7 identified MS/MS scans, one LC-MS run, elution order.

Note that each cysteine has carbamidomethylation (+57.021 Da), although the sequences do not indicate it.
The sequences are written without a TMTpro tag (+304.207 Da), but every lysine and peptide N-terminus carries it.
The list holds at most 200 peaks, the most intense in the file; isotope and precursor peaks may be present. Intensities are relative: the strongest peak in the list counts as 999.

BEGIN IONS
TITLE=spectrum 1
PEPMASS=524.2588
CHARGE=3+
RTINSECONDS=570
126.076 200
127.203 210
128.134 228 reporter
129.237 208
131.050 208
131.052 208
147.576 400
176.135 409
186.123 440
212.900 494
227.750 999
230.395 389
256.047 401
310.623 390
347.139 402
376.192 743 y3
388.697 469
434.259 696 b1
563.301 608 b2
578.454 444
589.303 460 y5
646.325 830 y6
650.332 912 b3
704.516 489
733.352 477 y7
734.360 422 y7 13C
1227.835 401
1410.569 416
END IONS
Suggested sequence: EESTSSGNVSNR (confidence 99%)
Backbone bonds with an ion: 7 of 11 | Protein match: Transcription elongation factor A protein 1 (TCEA1, P23193) | Residues: 105-116 | Measured neutral mass: 1569.755 Da

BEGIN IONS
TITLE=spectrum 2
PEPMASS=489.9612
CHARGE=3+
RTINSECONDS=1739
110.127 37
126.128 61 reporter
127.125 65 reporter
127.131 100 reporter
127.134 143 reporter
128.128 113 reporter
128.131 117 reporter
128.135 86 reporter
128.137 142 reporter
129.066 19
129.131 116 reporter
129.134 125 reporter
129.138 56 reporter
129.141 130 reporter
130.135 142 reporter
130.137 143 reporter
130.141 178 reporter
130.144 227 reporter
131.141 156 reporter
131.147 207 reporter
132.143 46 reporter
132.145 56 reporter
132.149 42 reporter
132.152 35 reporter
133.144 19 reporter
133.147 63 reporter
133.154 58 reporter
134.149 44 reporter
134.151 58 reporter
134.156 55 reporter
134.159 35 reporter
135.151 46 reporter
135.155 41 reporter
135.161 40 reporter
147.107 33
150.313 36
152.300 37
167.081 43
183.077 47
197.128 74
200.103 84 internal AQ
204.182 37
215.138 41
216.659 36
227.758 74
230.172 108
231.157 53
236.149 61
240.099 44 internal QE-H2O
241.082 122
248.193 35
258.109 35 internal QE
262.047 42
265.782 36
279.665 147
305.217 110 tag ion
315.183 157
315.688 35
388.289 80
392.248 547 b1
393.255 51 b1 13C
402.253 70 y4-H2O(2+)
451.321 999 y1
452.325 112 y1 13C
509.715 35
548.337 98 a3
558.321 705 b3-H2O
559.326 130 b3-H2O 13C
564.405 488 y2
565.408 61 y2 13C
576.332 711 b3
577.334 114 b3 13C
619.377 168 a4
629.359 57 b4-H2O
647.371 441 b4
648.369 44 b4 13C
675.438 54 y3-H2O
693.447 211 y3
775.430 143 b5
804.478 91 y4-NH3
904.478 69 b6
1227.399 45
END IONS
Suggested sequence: SPSAQELK (confidence 99%)
Backbone bonds with an ion: 6 of 7 | Measured neutral mass: 1466.862 Da

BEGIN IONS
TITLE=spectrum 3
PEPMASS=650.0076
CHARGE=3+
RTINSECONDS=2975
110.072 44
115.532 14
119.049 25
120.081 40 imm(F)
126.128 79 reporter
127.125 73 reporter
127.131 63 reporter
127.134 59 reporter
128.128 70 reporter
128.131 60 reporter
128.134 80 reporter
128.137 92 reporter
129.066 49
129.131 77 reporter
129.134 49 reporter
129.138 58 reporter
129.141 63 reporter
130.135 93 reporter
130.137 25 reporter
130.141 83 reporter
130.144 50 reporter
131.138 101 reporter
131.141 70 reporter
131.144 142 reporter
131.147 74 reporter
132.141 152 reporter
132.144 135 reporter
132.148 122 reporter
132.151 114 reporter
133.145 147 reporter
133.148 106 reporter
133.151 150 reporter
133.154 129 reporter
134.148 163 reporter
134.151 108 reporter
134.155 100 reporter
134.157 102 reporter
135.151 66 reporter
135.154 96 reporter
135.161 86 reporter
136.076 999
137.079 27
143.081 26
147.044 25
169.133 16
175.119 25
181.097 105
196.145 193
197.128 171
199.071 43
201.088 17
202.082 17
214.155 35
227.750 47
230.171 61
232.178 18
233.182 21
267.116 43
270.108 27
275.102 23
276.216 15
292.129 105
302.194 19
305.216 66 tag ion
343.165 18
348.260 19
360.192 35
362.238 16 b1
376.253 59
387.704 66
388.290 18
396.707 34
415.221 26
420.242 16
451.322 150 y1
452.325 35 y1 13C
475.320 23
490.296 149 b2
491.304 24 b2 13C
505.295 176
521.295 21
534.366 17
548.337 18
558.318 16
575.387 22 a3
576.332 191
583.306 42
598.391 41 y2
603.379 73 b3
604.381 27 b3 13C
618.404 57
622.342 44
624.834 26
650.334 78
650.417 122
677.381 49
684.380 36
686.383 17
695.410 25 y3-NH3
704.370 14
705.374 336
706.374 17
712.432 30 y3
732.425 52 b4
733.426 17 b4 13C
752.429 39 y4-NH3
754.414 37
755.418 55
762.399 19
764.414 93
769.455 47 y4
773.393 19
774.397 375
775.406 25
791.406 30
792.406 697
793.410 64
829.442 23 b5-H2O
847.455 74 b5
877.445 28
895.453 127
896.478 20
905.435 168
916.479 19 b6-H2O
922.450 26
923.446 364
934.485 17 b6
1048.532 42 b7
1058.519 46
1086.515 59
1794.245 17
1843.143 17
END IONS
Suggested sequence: GQLEDSNMGNFK (confidence 90%)
Backbone bonds with an ion: 11 of 11 | Protein match: Sorting nexin-16 (SNX16, P57768) | Residues: 42-53 | Measured neutral mass: 1947.001 Da

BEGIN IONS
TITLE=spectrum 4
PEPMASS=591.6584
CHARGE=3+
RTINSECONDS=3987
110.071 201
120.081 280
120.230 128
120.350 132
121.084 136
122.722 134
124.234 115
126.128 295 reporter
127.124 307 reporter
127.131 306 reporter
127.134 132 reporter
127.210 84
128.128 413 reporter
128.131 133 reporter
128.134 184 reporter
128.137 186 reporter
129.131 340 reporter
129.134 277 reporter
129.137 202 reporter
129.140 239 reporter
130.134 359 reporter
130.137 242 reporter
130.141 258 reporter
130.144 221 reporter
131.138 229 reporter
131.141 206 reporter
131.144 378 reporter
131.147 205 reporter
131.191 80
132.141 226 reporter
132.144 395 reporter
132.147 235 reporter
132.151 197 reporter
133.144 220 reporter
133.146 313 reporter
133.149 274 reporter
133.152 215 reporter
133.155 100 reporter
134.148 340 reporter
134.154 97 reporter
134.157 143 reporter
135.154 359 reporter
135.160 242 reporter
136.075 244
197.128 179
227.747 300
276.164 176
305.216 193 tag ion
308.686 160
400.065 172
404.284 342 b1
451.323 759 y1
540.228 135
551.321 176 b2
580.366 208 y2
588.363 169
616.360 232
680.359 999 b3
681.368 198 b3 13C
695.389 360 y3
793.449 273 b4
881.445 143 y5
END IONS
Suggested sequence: VM[Oxidation]EIVDADEK (confidence 99%)
Backbone bonds with an ion: 8 of 9 | Protein match: FACT complex subunit SPT16 (SUPT16H, Q9Y5B9) | Residues: 202-211 | Measured neutral mass: 1771.953 Da

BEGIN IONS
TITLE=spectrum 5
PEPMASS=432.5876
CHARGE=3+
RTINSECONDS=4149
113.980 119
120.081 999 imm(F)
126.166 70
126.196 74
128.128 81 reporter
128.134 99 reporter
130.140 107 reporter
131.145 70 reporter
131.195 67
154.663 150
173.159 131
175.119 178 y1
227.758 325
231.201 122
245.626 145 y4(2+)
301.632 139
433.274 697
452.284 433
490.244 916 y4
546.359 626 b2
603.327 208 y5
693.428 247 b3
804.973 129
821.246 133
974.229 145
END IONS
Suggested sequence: QLFLPSMR (confidence 98%)
Backbone bonds with an ion: 4 of 7 | Protein match: Guanine nucleotide exchange factor MSS4 (RABIF, P47224) | Residues: 42-49 | Measured neutral mass: 1294.741 Da

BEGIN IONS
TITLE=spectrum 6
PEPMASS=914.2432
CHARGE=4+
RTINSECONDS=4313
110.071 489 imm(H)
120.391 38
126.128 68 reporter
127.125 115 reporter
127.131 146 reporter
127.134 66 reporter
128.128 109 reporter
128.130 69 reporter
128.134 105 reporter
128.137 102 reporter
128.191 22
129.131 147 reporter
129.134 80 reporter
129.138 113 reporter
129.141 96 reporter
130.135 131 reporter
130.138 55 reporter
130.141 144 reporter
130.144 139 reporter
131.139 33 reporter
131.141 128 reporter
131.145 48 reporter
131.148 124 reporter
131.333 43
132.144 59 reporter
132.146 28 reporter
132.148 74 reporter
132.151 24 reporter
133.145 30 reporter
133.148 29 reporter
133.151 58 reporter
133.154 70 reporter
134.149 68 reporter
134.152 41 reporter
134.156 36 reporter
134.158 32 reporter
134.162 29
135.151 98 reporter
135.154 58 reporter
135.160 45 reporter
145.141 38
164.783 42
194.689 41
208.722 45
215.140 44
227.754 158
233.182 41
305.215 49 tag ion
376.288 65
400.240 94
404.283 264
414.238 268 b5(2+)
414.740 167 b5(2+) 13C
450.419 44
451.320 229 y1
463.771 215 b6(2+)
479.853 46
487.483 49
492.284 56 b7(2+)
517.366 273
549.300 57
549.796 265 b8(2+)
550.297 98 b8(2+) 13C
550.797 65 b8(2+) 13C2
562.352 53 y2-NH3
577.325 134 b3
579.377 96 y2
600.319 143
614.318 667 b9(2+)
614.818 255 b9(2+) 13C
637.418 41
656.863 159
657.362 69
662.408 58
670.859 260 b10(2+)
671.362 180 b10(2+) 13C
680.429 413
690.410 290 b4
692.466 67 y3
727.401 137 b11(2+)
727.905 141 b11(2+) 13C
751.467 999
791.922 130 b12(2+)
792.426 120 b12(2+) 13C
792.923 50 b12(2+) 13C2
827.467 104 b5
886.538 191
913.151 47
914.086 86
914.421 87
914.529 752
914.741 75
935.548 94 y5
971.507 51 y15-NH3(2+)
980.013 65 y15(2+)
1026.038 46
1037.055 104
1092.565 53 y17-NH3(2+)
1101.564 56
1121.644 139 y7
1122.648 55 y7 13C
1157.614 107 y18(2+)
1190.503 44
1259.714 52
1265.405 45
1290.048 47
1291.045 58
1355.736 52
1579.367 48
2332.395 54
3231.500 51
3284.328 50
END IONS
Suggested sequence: QGSLHVGDEILEINGTNVTNHSVDQLQK (confidence 99%)
Backbone bonds with an ion: 16 of 27 | Protein match: 55 kDa erythrocyte membrane protein (MPP1, Q00013) | Residues: 108-135 | Measured neutral mass: 3652.944 Da

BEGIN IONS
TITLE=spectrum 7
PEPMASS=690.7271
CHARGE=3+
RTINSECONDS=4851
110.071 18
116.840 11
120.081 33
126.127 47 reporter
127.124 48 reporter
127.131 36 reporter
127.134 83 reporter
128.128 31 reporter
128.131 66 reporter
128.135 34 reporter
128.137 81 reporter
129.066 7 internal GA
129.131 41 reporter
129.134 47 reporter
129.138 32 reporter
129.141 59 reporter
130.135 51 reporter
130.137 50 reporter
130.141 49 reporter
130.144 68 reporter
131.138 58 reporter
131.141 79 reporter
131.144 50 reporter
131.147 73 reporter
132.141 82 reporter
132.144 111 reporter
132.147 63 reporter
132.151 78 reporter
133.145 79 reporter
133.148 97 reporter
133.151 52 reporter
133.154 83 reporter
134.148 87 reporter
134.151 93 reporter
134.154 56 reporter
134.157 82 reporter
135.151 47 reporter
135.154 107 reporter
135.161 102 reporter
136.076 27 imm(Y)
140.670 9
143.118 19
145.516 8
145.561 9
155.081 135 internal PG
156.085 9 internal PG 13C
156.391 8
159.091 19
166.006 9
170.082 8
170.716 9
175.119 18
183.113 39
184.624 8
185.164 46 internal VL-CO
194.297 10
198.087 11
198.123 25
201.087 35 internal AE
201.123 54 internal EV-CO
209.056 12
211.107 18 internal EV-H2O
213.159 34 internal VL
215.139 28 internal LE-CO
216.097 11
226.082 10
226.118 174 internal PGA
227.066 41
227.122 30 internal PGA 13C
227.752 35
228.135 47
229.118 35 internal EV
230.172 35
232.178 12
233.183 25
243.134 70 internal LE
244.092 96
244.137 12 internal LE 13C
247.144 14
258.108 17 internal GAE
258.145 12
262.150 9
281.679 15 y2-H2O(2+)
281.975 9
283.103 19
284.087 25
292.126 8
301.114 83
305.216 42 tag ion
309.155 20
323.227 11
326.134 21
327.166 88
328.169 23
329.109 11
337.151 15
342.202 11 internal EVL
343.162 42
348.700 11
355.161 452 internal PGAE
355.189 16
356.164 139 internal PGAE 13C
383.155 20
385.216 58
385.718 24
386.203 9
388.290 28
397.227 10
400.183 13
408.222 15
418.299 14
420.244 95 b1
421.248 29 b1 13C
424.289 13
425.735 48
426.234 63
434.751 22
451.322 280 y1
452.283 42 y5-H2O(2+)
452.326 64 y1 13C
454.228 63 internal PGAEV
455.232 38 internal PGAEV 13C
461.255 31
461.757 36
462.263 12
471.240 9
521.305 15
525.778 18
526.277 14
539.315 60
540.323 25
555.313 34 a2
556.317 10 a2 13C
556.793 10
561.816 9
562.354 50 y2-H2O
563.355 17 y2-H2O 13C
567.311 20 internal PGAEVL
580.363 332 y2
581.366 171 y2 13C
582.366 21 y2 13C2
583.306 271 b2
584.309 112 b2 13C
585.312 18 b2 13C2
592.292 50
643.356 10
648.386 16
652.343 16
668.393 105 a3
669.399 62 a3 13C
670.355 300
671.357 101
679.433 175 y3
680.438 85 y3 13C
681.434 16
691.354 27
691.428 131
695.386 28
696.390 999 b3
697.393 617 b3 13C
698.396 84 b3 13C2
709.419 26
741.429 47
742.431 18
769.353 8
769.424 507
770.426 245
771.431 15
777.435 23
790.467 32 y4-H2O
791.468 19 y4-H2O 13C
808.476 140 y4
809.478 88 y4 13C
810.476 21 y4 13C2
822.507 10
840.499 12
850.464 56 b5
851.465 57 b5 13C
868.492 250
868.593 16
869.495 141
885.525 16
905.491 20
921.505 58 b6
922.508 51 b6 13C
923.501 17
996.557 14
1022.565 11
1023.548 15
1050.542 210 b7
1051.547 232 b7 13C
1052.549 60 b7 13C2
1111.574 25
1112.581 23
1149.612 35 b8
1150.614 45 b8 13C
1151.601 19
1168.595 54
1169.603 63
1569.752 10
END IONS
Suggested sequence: DYIPGAEVLEVEK (confidence 99%)
Backbone bonds with an ion: 11 of 12 | Protein match: Protein SDA1 homolog (SDAD1, Q9NVU7) | Residues: 474-486 | Measured neutral mass: 2069.159 Da

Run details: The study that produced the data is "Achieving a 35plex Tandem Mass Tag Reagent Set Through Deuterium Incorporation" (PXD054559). Derived from Homo sapiens. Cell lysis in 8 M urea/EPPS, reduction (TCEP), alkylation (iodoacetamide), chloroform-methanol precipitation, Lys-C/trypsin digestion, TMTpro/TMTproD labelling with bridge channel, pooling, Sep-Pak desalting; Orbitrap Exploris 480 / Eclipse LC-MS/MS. Proteins were digested with trypsin. Precursor fragmentation: HCD.